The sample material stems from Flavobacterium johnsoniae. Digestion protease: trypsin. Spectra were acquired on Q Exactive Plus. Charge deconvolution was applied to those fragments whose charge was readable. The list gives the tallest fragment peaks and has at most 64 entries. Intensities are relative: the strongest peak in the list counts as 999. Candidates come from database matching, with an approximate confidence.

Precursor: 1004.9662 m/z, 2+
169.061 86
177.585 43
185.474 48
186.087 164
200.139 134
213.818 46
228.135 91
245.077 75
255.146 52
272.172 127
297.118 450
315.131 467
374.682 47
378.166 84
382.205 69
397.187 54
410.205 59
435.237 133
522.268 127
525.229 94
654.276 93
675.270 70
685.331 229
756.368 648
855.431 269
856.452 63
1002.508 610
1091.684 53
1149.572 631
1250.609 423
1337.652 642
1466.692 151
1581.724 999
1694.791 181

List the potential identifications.
EGQIDESTFFVAYSYPR, firm

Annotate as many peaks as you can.
ion	m/z
y2	272.172
y3	435.237
y4	522.268
y5	685.331
y6	756.368
y7	855.431
y8	1002.508
y9	1149.572
y10	1250.609
y11	1337.652
y12	1466.692
y13	1581.724
y14	1694.791
b3	315.131
y2-NH3	255.146
b2-H2O	169.061
b3-H2O	297.118
b4-H2O	410.205
b5-H2O	525.229
b6-H2O	654.276
internal GQ	186.087
internal DE	245.077

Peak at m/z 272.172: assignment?
The ion at m/z 272.172 is y2, corresponding to the last 2 residues (PR), charge 1+.

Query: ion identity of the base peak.
The identity of the m/z 1581.724 peak is y13: the last 13 residues (DESTFFVAYSYPR), charge 1+.

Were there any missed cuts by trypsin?
None present.